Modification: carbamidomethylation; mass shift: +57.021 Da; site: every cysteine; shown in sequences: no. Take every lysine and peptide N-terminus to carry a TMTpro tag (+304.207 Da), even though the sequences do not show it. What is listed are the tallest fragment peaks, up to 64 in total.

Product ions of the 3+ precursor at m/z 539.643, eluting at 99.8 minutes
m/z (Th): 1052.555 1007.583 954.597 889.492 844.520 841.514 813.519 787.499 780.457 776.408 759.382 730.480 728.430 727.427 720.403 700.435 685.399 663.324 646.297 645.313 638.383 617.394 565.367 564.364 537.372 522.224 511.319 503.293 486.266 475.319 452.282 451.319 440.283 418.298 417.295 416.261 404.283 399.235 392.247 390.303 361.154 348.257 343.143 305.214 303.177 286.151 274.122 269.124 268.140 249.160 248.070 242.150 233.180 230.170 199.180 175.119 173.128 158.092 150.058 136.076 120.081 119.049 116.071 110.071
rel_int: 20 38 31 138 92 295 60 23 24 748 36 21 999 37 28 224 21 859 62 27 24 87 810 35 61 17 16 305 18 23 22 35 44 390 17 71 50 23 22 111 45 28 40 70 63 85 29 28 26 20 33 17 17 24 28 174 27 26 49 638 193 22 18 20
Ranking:
- IFYILCSLQR	almost certain, 99%
Modifications: only the fixed ones | Monoisotopic mass: 1615.9081 Da | Backbone bonds with an ion: 9 of 9 | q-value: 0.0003 | From protein: F-box only protein 6 (Fbxo6, Q923V4) | Location: 68-77 | Neutral mass: 1615.907 Da | Residues whose order the peaks leave open: none
What each peak is: 120.081 is imm F, 136.076 is imm Y, 158.092 is y1-17, 175.119 is y1, 242.150 is int LQ, 248.070 is int CS, 274.122 is int LC, 286.151 is y2-17, 303.177 is y2, 305.214 is cleaved tag, 343.143 is int LCS-18, 361.154 is int LCS, 390.303 is a1, 399.235 is y3-17, 416.261 is y3, 418.298 is b1, 486.266 is y4-17, 503.293 is y4, 537.372 is a2, 565.367 is b2, 645.313 is y5-18, 646.297 is y5-17, 663.324 is y5, 700.435 is a3, 728.430 is b3, 759.382 is y6-17, 776.408 is y6, 813.519 is a4, 841.514 is b4, 889.492 is y7, 954.597 is b5, 1052.555 is y8

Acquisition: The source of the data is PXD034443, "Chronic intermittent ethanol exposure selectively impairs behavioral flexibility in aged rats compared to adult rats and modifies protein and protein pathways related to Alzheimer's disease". The sample was prepared from Rattus norvegicus. The proteins were cleaved with trypsin. Note that the instrument was Q Exactive HF.